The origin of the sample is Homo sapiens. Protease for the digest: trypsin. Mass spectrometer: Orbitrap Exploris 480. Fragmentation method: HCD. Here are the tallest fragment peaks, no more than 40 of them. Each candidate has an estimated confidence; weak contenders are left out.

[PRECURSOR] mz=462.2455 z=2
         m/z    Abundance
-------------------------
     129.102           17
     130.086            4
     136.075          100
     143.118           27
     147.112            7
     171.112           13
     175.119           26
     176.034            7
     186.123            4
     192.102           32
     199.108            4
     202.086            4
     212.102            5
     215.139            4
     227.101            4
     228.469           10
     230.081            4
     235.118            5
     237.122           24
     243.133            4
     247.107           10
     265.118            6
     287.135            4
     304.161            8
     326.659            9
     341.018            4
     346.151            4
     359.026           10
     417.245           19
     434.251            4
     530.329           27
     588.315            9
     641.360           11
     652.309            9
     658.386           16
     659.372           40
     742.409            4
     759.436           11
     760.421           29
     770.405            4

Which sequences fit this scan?
YTEELLR (confidence 0.90)

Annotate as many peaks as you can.
175.119,y1 +R
530.329,y4 +ELL
659.372,y5 +E
760.421,y6 +T
265.118,b2 +YT
641.360,y5-H2O
742.409,y6-H2O
247.107,b2-H2O
237.122,a2
215.139,internal EL-CO
243.133,internal EL
136.075,imm Y

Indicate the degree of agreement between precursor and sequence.
Calculated m/z: 462.2453; error: +0.5 ppm.

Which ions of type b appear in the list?
b2.